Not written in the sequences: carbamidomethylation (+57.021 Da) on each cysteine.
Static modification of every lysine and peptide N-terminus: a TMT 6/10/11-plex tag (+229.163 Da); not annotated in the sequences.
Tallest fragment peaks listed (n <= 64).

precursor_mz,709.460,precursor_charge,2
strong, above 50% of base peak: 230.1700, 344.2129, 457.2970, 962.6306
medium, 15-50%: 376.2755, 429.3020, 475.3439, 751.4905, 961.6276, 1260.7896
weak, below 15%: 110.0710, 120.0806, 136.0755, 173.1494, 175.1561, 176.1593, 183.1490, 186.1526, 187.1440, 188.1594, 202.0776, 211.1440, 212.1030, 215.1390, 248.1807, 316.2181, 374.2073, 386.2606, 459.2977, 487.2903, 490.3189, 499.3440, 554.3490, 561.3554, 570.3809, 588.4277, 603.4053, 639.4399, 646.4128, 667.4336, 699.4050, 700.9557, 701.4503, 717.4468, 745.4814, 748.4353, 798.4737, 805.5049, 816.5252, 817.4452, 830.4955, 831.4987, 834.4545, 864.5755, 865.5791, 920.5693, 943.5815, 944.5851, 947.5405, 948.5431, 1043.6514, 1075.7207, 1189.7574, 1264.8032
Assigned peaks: b1 at 344.2129 | b2 at 457.2970 | intact tag at 230.1700 | a2 at 429.3020 | y1 at 376.2755 | y6 at 961.6276 | y2 at 475.3439 | y4 at 751.4905 | b4 at 667.4336 | y3 at 588.4277 | a1 at 316.2181 | internal-PIY at 374.2073 | b5 isotope at 831.4987 | internal-IP at 211.1440 | b5 at 830.4955 | imm. Y at 136.0755 | internal-IPIY at 487.2903 | internal-IP-CO at 183.1490 | b3 at 554.3490 | b6 at 943.5815 | a4 at 639.4399 | y5 isotope at 865.5791 | y5 at 864.5755 | parent-NH3 2+ at 700.9557
Top hit: NIPIYLVK
Confidence in the match: 0.99
Also possible: none in contention
Theoretical neutral mass: 1416.9110 Da
Share of listed intensity explained: 64%
Cleavages seen: 7 of 7
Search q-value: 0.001
Neutral mass: 1416.905 Da
Residues whose order the peaks leave open: none

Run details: The analysed material came from Chryseobacterium sp. P567. Sample conditions: strain: WX1; material: cells; time: 24 h; medium: doxycycline degradation medium. Proteolysis: trypsin. Spectra from Orbitrap Exploris 480, fragmentation method HCD.